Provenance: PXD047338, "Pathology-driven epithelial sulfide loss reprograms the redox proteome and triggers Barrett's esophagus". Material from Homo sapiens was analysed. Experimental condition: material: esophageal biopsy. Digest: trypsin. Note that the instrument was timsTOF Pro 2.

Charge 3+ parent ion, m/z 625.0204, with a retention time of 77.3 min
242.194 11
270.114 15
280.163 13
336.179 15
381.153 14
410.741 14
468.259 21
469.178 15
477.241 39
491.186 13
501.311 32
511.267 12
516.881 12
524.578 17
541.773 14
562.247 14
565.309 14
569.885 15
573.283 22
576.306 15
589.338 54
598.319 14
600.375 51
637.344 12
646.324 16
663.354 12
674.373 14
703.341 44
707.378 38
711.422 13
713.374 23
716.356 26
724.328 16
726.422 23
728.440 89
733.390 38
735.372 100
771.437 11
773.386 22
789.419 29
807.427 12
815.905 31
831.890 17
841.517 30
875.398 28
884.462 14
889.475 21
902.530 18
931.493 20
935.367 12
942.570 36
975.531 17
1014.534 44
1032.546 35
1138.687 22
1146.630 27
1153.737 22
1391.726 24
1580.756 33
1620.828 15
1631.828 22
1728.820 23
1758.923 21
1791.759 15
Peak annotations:
501.311  y4
600.375  y5
728.440  y6
841.517  y7
942.570  y8
1138.687  y10
735.372  b6
931.493  b8
1032.546  b9
637.344  b11++
1014.534  b9-H2O
707.378  a6
Sequence: YRVQSTPVTIQVINVR (very likely)
Modified residues: none | Elemental formula: C83H141N25O24 | Calculated mass: 1872.0581 Da | Precursor mass error: -10.0 ppm | Bond coverage: 6 of 15